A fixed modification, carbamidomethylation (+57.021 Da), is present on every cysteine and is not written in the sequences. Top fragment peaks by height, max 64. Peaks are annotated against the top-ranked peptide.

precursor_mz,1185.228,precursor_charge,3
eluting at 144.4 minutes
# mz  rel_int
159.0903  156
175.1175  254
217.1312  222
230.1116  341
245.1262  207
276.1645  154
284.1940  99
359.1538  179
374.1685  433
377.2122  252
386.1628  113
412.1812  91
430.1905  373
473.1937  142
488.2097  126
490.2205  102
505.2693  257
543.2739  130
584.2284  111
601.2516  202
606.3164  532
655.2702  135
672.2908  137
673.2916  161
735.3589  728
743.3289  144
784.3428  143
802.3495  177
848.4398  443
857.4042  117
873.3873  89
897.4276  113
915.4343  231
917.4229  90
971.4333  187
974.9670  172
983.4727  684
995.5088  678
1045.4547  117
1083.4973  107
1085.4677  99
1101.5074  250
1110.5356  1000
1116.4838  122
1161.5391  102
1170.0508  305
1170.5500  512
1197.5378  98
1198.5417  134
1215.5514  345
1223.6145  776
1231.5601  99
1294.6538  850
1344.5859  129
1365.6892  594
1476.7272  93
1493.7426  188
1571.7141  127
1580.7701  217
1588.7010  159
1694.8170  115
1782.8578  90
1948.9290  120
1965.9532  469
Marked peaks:
y(1)+ +R: 175.1175
y(2)+ +T: 276.1645
y(3)+ +T: 377.2122
y(4)+ +Q: 505.2693
y(5)+ +T: 606.3164
y(6)+ +E: 735.3589
y(7)+ +I: 848.4398
y(8)+ +F: 995.5088
y(9)+ +D: 1110.5356
y(10)+ +L: 1223.6145
y(11)+ +A: 1294.6538
y(12)+ +A: 1365.6892
y(13)+ +Q: 1493.7426
y(14)+ +S: 1580.7701
y(15)+ +N: 1694.8170
y(18)+ +PSS: 1965.9532
y(18)++: 983.4727
y(21)++ +PFE: 1170.0508
b(2)+ +TQ: 230.1116
b(3)+ +E: 359.1538
b(4)+ +A: 430.1905
b(5)+ +I: 543.2739
b(8)+ +DSG: 802.3495
b(9)+ +L: 915.4343
b(10)+ +W: 1101.5074
b(11)+ +N: 1215.5514
b(14)+ +PFE: 1588.7010
y(13)-NH3+: 1476.7272
y(18)-NH3+: 1948.9290
y(18)-NH3++: 974.9670
y(21)-NH3++: 1161.5391
b(4)-H2O+: 412.1812
b(8)-H2O+: 784.3428
b(9)-H2O+: 897.4276
b(10)-H2O+: 1083.4973
b(11)-H2O+: 1197.5378
b(11)-NH3+: 1198.5417
internal PF-CO: 217.1312
internal PF: 245.1262
internal PFE: 374.1685
internal PSSN: 386.1628
internal PSSNS: 473.1937
internal NPFE: 488.2097
internal PSSNSQ: 601.2516
W immonium: 159.0903
y(21)++ iso1: 1170.5500
Rank 1: TQEAIDSGLWNPFEPSSNSQAALDFIETQTTR (confident)
Modified residues: none; Formula: C154H233N41O56; Explained intensity: 87%; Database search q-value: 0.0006; Observed mass: 3552.662 Da; Residues whose order the peaks leave open: T1-Q2, D6-G8, P12-E14, P15-S17

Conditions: Digestion protease: trypsin. The measurements were made on Q Exactive.